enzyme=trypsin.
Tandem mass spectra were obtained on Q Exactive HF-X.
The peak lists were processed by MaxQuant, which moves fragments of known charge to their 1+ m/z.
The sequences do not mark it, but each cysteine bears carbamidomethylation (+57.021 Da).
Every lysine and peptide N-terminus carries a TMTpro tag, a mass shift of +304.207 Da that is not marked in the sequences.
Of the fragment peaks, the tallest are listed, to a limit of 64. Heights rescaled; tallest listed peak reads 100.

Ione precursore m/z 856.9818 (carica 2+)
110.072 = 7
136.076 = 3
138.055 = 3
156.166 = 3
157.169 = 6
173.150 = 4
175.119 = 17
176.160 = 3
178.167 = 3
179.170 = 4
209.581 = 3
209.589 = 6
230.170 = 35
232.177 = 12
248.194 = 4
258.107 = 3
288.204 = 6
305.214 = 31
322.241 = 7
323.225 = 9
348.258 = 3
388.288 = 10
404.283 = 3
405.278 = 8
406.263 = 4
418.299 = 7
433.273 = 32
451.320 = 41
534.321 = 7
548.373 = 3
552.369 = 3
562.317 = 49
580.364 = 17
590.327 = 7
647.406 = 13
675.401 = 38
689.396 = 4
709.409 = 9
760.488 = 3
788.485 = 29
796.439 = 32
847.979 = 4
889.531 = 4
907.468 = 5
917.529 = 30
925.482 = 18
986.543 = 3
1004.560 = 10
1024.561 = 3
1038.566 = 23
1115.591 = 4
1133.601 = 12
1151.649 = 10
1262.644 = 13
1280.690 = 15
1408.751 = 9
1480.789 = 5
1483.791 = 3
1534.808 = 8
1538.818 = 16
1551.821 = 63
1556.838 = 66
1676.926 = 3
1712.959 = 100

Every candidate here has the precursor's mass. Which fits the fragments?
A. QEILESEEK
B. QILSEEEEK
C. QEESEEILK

(A)
Compare the matched b and y ions: 16 for A, 8 for B and 6 for C.

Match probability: 99%
Annotated peaks:
whole tag: 305.214
a1: 405.278
b1: 433.273
y1: 451.320
a2: 534.321
b2: 562.317
y2: 580.364
a3: 647.406
b3: 675.401
y3: 709.409
a4: 760.488
b4: 788.485
y4: 796.439
p-H2O^2: 847.979
a5: 889.531
y5-H2O: 907.468
b5: 917.529
y5: 925.482
b6-H2O: 986.543
b6: 1004.560
y6: 1038.566
b7-H2O: 1115.591
b7: 1133.601
y7: 1151.649
b8: 1262.644
y8: 1280.690
p: 1712.959